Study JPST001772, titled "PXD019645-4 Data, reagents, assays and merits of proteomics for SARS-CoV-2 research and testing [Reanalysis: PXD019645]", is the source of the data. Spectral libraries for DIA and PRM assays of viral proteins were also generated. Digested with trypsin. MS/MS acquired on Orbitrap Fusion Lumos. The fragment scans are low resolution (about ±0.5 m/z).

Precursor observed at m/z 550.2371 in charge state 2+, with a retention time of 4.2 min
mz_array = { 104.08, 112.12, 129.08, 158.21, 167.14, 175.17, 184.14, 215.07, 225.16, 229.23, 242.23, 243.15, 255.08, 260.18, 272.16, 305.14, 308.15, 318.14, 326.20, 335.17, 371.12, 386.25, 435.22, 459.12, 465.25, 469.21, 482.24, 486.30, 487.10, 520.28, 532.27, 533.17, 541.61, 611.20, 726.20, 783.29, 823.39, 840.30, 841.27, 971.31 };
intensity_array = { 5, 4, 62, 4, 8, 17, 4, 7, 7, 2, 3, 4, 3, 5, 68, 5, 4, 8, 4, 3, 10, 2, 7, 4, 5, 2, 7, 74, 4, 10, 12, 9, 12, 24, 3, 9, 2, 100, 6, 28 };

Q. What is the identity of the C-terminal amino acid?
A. Arginine, written R.

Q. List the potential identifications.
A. KMGGDEFC[Carbamidomethyl]R, firm

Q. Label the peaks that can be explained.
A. 104.08 (imm. M), 175.17 (y1), 242.23 (b2-H2O), 243.15 (b2-NH3), 260.18 (b2), 318.14 (y2-NH3), 335.17 (y2), 465.25 (y3-NH3), 482.24 (y3), 486.30 (y8++), 611.20 (y4), 726.20 (y5), 783.29 (y6), 823.39 (y7-NH3), 840.30 (y7), 841.27 (y7 isotope), 971.31 (y8)

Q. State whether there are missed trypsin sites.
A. 1 left uncut: after K1.

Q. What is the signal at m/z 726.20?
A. The ion y5 accounts for m/z 726.20: the last 5 residues (DEFCR), charge 1+.